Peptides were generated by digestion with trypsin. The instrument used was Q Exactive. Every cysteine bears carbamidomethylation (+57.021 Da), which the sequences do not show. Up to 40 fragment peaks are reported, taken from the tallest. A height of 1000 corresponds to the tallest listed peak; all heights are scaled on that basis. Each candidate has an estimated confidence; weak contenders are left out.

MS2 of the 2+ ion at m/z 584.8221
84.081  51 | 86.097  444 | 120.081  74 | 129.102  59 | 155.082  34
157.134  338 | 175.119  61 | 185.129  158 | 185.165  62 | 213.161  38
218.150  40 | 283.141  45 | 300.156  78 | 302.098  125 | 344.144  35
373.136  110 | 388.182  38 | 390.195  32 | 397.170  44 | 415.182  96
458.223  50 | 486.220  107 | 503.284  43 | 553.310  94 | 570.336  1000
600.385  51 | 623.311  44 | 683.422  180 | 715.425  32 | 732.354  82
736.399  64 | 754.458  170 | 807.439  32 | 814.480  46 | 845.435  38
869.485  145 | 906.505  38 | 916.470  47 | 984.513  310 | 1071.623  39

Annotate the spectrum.
570.336: y5; 86.097: imm(L/I); 157.134: a2; 984.513: y9; 683.422: y6; 754.458: y7; 185.129: b2; 869.485: y8; 302.098: int. DDA; 486.220: b5; 415.182: b4; 553.310: y5-17; 300.156: b3; 175.119: y1; 458.223: a5; 283.141: int. PAN; 397.170: b4-18; 344.144: int. LDD

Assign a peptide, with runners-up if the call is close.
{"ALDDAIPANLR": 0.99}
Probably mixed in: KHDIEIVAINDLGDAK (3+), giving 218.150: y2; 503.284: y5; 623.311: b5; 732.354: y7; 736.399: b6; 845.435: y8; 906.505: b8; 916.470: y9